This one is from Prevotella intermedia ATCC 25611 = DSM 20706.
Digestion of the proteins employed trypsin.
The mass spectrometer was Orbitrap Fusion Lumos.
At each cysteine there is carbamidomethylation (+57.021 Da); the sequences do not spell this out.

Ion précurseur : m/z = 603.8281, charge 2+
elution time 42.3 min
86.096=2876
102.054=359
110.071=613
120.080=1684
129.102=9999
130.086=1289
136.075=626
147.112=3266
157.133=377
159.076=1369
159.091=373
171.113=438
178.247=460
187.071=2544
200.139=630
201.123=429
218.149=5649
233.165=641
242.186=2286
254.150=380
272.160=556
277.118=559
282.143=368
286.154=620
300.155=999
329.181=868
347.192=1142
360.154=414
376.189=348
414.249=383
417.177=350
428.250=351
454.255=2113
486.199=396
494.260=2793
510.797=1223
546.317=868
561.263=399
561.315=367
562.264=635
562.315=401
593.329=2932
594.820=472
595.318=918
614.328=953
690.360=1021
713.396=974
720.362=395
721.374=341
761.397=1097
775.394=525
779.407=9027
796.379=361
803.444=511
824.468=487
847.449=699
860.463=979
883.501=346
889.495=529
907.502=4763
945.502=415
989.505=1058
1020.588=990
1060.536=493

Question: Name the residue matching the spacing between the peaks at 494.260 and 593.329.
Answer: Delta = 99.069; match: valine (V) (residue mass 99.068).

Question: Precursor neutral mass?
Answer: Take the m/z, subtract 1.00728, multiply what remains by 2, and you get 1205.642 Da.

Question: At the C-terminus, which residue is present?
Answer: K, that is, lysine.

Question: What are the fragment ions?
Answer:
* 147.112 = y1+
* 218.149 = y2+
* 347.192 = y3+
* 494.260 = y4+
* 593.329 = y5+
* 779.407 = y6+
* 907.502 = y7+
* 454.255 = y7++
* 1020.588 = y8+
* 510.797 = y8++
* 546.317 = y9++
* 187.071 = b2+
* 300.155 = b3+
* 428.250 = b4+
* 614.328 = b5+
* 713.396 = b6+
* 860.463 = b7+
* 989.505 = b8+
* 1060.536 = b9+
* 129.102 = y1-H2O+
* 130.086 = y1-NH3+
* 200.139 = y2-H2O+
* 201.123 = y2-NH3+
* 329.181 = y3-H2O+
* 761.397 = y6-H2O+
* 889.495 = y7-H2O+
* 282.143 = b3-H2O+
* 159.076 = a2+
* 272.160 = a3+
* 594.820 = prec-H2O++
* 595.318 = prec-NH3++
* 242.186 = int LK
* 277.118 = int FE
* 286.154 = int WV
* 376.189 = int VFE
* 414.249 = int KWV
* 561.315 = int KWVF
* 562.264 = int WVFE
* 86.096 = imm. L/I
* 102.054 = imm. E
* 120.080 = imm. F
* 159.091 = imm. W

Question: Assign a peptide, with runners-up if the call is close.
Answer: DALKWVFEAK
How sure: secure
Lower-ranked matches: n/a